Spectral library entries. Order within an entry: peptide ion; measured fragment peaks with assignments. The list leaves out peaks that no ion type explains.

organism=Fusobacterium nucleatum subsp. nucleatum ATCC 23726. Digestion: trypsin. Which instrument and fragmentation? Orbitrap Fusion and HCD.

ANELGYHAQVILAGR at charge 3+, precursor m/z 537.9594
136.08 / 226 = Imm-Y
158.09 / 114 = a2
169.06 / 247 = b2-NH3
175.12 / 204 = y1
186.09 / 389 = b2
209.10 / 176 = int(HA)
215.11 / 62 = y2-NH3
216.10 / 59 = int(NE-CO)
226.08 / 53 = int(NE-H2O)
232.14 / 65 = y2
244.09 / 88 = int(NE)
286.15 / 61 = y3-NH3
298.10 / 180 = b3-NH3
299.17 / 65 = int(AQV)
301.13 / 112 = int(YH)
303.18 / 206 = y3
315.13 / 137 = b3
358.15 / 237 = int(GYH)
416.26 / 405 = y4
429.19 / 87 = int(GYHA)
482.79 / 439 = y9++
529.35 / 355 = y5
592.83 / 179 = y11++
628.42 / 342 = y6
649.37 / 108 = y12++
704.89 / 69 = y13-H2O++
739.45 / 86 = y7-NH3
756.47 / 546 = y7
810.49 / 53 = y8-NH3
827.51 / 999 = y8
964.57 / 227 = y9
Conf.: high